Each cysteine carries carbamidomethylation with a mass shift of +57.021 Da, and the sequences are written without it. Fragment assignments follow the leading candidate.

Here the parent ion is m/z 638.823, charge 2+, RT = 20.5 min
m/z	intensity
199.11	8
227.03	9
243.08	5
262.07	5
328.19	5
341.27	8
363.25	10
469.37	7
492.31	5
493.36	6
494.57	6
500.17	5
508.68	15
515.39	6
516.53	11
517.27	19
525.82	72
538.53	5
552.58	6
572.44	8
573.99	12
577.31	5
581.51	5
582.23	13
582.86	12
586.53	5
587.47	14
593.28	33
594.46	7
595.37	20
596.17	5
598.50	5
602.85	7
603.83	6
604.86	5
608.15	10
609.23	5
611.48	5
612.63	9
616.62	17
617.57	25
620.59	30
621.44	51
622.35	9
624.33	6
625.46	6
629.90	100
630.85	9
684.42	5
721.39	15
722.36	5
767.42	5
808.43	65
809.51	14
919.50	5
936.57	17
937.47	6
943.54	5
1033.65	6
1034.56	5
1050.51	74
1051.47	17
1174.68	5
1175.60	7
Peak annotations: 262.07 y2+ +DK, 363.25 y3+ +T, 492.31 y4+ +E, 593.28 y5+ +T, 721.39 y6+ +Q, 808.43 y7+ +S, 936.57 y8+ +Q, 1050.51 y9+ +N, 525.82 y9++, 582.23 y10++ +L, 341.27 b3+ +LLN, 469.37 b4+ +Q, 684.42 b6+ +SQ, 919.50 y8-NH3+, 767.42 b7-H2O+, 629.90 precursor-H2O++, 594.46 y5+ isotope, 722.36 y6+ isotope, 809.51 y7+ isotope, 937.47 y8+ isotope, 1051.47 y9+ isotope
Best hit: LLNQSQTETDK - 0.99
PTMs: none
Calculated monoisotopic mass: 1275.6307 Da
Share of listed intensity explained: 53%
Cleavages seen: 9 of 10
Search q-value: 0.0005
Species: Bacillus subtilis
Precursor neutral mass: 1275.631 Da
Order not shown by the fragments: D10-K11

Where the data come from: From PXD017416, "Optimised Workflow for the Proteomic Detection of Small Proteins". Sampled organism(s): Bacillus subtilis subsp. subtilis str. 168. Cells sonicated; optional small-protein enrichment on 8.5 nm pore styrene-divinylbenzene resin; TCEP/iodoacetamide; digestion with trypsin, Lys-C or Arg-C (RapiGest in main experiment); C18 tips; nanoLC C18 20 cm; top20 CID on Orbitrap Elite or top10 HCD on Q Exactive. Experimental condition: strain: 168 trp+; material: cells; extract: Lys-C digest; method: LTQ Orbitrap Elite, CID. Peptides were produced with trypsin as the protease. Fragmentation was done with CID. Fragments were measured at unit resolution, so match them within 0.5 m/z.